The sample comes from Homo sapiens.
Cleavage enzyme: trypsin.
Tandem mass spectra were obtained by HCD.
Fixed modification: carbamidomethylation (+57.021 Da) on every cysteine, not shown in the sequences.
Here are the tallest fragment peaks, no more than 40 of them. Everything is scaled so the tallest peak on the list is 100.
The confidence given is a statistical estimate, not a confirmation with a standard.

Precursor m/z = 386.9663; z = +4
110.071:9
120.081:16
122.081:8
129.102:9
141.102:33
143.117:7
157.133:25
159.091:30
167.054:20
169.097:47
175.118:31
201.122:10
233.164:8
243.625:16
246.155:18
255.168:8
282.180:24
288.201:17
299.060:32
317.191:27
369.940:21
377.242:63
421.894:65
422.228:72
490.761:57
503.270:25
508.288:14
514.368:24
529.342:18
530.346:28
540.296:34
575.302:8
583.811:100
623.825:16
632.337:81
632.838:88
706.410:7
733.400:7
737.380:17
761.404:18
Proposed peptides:
#1 PALPSVSRPHWAAR, 99%
Calculated monoisotopic mass: 1543.8372 Da
Precursor mass error: -0.7 ppm
Backbone bonds with an ion: 10 of 13
From protein: Ribonucleoprotein PTB-binding 1 (RAVER1, Q8IY67)
Protein positions: 558-571
Taxon: Homo sapiens
Residues whose order the peaks leave open: P1-A2, S7-R8, P9-H10
Peak identities: 110.071 H immonium; 141.102 a2; 159.091 W immonium; 169.097 b2; 175.118 y1; 243.625 y4-NH3++; 246.155 y2; 282.180 b3; 317.191 y3; 421.894 y11+++; 422.228 y11+++ isotope; 490.761 y8++; 503.270 y4; 540.296 y9++; 575.302 y10-NH3++; 583.811 y10++; 623.825 y11-NH3++; 632.337 y11++; 632.838 y11++ isotope; 737.380 y6